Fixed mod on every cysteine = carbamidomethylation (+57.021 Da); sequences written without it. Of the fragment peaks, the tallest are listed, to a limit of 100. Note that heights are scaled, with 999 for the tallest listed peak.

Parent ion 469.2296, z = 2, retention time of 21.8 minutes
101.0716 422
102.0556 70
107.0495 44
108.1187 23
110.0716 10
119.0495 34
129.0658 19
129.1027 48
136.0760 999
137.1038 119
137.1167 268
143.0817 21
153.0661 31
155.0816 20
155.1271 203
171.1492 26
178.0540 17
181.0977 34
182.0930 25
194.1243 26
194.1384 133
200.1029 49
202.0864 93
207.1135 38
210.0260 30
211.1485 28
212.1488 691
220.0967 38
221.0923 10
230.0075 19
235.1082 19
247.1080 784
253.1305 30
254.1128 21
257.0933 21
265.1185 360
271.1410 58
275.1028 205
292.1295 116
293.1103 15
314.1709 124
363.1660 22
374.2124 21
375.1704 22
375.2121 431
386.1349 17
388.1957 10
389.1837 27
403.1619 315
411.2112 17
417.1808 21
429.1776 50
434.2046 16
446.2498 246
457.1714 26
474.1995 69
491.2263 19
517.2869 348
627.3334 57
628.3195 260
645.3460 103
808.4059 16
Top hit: EYQAAYGK[+8.0142]
Posterior probability: 99%
Calculated mass: 936.4432 Da | Precursor mass error: +1.5 ppm | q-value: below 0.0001 | From protein: Annexin A3 (ANXA3, P12429) | Location: 59-66 | Order not fixed by the main ion series: none
Explained peaks:
| m/z | ion |
|---|---|
| 136.08 | imm Y |
| 212.15 | y2 |
| 375.21 | y3 |
| 101.07 | imm Q |
| 265.12 | a2 |
| 517.29 | y5 |
| 403.16 | b3-H2O |
| 137.12 | y1-H2O |
| 628.32 | y6-NH3 |
| 446.25 | y4 |
| 275.10 | b2-H2O |
| 155.13 | y1 |
| 194.14 | y2-H2O |
| 292.13 | YQ internal |
| 645.35 | y6 |
| 102.06 | a1 |
| 474.20 | b4-H2O |
| 271.14 | QAA internal |
| 200.10 | QA internal |
| 207.11 | AY-CO internal |
| 363.17 | YQA internal |
| 143.08 | AA internal |
| 235.11 | AY internal |
| 434.20 | YQAA internal |
| 808.41 | y7 |
| 293.11 | b2 |
| 221.09 | YG internal |

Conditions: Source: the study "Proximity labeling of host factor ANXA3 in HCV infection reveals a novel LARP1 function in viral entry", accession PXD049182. Protease for the digest: trypsin. MS/MS on Q Exactive, fragmentation by HCD.